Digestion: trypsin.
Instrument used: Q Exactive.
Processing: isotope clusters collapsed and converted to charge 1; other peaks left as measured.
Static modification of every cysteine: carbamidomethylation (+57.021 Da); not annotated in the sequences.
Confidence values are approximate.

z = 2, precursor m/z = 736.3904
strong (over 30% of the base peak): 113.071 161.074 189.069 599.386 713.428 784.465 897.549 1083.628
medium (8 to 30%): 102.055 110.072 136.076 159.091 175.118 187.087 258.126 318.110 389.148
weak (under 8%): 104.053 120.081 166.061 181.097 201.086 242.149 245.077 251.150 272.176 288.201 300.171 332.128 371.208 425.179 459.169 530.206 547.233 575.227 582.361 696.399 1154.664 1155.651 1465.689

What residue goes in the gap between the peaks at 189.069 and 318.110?
The spacing comes out at 129.041. That corresponds to glutamate (E), residue mass 129.043.

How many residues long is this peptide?
Length: 13 residues.

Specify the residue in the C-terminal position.
Arginine (R).

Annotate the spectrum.
175.118: y1, 288.201: y2, 599.386: y5, 713.428: y6, 784.465: y7, 897.549: y8, 1083.628: y9, 1154.664: y10, 189.069: b2, 318.110: b3, 389.148: b4, 575.227: b5, 582.361: y5-NH3, 696.399: y6-NH3, 161.074: a2, 547.233: a5, 201.086: int. EA, 272.176: int. WL-CO, 300.171: int. WL, 332.128: int. MEA, 371.208: int. AWL, 102.055: immonium E, 104.053: immonium M, 159.091: immonium W

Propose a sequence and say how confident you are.
GMEAWLANPTLLR
How sure: 99%

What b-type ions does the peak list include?
b2, b3, b4 and b5.

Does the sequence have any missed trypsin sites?
No.